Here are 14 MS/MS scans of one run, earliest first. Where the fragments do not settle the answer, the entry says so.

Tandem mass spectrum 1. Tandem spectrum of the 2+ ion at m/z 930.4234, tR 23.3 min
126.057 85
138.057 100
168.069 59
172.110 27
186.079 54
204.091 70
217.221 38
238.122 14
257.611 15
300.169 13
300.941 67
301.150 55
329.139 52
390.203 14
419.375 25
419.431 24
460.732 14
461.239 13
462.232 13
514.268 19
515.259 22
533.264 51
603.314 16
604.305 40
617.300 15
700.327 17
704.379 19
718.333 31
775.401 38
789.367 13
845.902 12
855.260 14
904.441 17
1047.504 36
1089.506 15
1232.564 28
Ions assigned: no assignments
Peptide matches: no confident match

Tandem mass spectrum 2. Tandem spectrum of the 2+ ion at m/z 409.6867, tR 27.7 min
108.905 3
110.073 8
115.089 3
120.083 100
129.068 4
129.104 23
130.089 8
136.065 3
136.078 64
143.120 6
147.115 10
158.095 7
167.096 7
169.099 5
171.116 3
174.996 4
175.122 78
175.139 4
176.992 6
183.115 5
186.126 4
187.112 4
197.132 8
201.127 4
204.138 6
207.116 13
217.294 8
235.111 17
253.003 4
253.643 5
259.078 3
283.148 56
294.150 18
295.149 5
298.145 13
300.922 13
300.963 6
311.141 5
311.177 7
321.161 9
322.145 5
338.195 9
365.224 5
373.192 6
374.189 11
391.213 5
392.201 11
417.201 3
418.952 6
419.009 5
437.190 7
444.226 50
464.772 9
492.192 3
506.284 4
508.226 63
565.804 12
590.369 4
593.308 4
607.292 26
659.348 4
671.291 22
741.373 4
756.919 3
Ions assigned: no assignments
Peptide matches: no reliable match

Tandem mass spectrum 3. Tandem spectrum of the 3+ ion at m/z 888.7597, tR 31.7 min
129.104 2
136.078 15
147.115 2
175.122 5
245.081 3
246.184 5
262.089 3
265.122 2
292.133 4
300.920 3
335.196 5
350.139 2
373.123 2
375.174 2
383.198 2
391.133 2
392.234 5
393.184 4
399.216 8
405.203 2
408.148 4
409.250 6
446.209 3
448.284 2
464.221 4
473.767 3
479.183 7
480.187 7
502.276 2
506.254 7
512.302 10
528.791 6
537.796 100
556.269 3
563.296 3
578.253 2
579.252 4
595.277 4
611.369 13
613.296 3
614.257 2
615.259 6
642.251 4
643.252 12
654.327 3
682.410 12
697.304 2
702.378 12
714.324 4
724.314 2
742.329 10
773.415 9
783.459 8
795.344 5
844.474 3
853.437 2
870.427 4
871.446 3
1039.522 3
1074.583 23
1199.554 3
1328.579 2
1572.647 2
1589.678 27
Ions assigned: no assignments
Peptide matches: no confident match

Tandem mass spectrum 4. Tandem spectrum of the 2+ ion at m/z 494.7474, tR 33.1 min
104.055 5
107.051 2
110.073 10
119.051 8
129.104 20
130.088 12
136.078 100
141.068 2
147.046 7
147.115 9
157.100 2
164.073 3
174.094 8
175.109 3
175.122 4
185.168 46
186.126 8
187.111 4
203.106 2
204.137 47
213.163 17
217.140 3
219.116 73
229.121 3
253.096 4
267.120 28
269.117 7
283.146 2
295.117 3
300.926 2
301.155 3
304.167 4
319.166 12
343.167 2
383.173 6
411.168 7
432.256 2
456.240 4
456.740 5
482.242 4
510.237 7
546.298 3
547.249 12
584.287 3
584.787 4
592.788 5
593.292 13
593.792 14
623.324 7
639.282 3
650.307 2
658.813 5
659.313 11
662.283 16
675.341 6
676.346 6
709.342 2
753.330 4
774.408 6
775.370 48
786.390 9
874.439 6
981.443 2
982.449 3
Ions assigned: no assignments
Peptide matches: not identified

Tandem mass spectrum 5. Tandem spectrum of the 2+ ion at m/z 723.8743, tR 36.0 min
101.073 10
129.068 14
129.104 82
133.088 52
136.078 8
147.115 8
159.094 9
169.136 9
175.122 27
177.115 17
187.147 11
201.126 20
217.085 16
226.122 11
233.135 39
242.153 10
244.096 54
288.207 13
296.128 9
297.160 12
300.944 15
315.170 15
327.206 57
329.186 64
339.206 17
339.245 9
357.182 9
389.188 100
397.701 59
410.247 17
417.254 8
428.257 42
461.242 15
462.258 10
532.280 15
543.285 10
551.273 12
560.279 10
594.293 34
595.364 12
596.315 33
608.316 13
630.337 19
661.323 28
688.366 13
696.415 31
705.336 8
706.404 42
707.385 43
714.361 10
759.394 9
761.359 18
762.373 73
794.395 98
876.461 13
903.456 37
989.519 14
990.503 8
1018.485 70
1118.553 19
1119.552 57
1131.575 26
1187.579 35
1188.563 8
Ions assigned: [(762.373, "y6"), (329.186, "b3"), (661.323, "y5"), (175.122, "y1"), (1118.553, "y10"), (532.280, "y4"), (288.207, "y2"), (417.254, "y3")]
Peptide matches:
#1 AEKAGDITEDELR	fairly high
Calculated monoisotopic mass: 1445.6998 Da | Explained intensity: 15% | Residues the ladder does not order: A1-K3, A4-I7

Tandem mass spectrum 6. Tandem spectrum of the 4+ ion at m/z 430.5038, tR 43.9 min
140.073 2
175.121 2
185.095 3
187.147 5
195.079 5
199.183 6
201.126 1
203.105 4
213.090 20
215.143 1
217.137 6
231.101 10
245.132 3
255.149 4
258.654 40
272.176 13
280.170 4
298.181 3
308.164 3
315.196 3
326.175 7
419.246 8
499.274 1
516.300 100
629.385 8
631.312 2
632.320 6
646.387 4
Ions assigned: no assignments
Peptide matches: no reliable match

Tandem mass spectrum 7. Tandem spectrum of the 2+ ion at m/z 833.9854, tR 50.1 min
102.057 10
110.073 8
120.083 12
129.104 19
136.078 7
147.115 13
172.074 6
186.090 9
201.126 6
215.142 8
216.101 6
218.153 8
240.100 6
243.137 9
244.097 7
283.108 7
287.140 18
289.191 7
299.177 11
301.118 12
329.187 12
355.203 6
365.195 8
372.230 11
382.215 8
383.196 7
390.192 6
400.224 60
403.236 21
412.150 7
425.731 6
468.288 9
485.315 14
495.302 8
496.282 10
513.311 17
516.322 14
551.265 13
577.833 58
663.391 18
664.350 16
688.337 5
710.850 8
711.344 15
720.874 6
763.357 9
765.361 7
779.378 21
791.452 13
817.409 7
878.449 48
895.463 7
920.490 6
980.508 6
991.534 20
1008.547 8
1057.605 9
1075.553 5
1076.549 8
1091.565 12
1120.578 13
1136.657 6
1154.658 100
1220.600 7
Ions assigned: [(1154.658, "y12"), (400.224, "b4"), (577.833, "y12(2+)"), (129.104, "y1-18"), (287.140, "internal TNA"), (513.311, "b5"), (485.315, "a5"), (147.115, "y1"), (329.187, "b3"), (372.230, "a4"), (299.177, "internal NAL"), (496.282, "b5-17"), (1057.605, "y11"), (495.302, "b5-18"), (382.215, "b4-18"), (215.142, "b2"), (383.196, "b4-17"), (1136.657, "y12-18")]
Peptide matches:
#1 LTNALPPGATATDLALK	fairly high
Calculated monoisotopic mass: 1665.9301 Da | Explained intensity: 45% | Residues the ladder does not order: L1-T2, P7-L16

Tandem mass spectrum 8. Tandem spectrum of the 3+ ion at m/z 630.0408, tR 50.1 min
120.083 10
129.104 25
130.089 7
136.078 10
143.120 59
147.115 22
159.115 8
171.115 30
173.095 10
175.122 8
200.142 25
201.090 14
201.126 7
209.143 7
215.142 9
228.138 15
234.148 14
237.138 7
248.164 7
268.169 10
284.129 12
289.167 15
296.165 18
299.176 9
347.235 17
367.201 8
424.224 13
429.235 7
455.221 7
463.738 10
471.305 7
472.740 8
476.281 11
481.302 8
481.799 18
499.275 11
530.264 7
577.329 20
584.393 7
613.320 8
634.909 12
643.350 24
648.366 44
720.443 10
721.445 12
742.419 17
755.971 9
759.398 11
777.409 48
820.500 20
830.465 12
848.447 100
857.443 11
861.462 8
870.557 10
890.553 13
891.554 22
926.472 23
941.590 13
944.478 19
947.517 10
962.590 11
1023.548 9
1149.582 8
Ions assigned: no assignments
Peptide matches: not identified

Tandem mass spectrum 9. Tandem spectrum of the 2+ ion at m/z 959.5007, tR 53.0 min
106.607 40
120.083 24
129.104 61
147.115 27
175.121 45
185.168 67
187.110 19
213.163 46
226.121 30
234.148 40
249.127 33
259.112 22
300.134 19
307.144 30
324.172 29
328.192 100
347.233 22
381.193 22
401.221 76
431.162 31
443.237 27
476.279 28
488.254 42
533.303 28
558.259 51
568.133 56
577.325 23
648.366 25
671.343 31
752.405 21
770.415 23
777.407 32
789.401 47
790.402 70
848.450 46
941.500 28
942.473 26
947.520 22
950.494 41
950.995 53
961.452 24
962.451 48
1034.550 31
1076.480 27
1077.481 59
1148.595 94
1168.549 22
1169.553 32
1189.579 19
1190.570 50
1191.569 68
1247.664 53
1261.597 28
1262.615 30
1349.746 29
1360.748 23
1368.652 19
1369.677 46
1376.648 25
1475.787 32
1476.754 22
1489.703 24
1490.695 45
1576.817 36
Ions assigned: no assignments
Peptide matches: no confident match

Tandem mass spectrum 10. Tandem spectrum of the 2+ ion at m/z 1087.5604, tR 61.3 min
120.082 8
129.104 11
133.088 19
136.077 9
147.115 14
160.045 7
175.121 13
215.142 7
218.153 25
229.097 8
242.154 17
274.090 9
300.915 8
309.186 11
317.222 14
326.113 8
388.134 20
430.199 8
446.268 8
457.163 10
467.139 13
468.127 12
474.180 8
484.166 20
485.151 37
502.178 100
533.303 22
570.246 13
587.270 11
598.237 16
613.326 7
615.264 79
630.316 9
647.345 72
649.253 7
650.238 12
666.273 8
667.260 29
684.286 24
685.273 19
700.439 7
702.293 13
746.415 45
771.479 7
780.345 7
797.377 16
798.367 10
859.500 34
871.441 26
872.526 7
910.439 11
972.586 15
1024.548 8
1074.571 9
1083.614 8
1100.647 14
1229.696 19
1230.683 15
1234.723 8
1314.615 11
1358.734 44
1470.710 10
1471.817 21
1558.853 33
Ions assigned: no assignments
Peptide matches: none found

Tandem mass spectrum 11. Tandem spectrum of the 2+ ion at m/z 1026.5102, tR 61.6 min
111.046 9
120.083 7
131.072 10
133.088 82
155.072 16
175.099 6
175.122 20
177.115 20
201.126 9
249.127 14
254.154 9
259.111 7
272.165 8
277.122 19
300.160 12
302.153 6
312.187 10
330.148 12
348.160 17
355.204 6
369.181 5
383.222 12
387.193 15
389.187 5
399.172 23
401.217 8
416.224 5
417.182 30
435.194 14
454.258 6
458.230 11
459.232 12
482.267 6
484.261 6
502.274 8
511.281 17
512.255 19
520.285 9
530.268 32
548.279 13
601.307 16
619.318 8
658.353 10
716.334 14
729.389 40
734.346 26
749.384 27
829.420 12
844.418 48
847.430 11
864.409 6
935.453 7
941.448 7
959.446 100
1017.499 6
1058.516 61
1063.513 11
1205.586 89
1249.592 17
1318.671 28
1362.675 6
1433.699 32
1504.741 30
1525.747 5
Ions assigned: no assignments
Peptide matches: not identified

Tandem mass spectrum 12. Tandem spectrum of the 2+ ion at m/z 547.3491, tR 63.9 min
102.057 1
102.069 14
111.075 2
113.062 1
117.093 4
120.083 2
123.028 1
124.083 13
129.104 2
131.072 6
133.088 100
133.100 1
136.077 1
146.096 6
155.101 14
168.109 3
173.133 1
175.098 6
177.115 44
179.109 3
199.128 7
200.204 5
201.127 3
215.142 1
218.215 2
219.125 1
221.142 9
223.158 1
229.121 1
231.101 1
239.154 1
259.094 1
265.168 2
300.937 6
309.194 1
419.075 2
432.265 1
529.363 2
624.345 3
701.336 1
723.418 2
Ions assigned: no assignments
Peptide matches: unassigned

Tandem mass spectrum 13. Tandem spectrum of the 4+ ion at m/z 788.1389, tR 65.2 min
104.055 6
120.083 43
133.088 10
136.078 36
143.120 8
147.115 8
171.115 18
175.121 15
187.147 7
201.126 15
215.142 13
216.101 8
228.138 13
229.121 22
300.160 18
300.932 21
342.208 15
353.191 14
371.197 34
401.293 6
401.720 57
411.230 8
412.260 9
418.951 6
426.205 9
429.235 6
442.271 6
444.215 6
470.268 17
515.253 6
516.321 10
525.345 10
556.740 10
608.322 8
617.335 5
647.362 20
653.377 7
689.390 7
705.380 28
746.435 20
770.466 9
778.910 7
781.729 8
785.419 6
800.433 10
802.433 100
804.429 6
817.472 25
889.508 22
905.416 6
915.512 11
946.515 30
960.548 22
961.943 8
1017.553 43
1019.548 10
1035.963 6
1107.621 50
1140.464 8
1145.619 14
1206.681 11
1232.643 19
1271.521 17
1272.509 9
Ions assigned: no assignments
Peptide matches: unassigned

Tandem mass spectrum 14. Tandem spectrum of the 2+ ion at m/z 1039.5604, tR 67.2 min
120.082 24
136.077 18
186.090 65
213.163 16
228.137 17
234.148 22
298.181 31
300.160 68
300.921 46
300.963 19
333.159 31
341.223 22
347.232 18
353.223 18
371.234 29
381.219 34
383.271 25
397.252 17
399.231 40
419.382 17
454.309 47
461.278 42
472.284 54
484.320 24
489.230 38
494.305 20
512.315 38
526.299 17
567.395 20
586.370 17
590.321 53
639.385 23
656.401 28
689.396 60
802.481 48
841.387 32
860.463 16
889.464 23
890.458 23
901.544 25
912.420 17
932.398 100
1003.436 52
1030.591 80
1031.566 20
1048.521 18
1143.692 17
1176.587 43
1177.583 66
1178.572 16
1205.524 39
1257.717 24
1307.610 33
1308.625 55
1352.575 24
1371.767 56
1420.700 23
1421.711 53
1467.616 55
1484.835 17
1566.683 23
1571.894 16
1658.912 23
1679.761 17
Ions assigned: no assignments
Peptide matches: unassigned

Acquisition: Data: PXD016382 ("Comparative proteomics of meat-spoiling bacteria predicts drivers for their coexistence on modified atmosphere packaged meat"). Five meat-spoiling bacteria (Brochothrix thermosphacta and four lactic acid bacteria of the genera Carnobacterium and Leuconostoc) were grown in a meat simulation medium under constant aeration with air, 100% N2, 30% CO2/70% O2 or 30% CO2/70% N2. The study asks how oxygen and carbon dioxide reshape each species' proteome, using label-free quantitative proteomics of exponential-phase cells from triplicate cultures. Sample details: material: bacterial cells; medium: meat simulation medium; time: exponential growth phase. Cleavage enzyme: trypsin. The peptide ions were fragmented by HCD; the mass spectrometer was Q Exactive HF-X.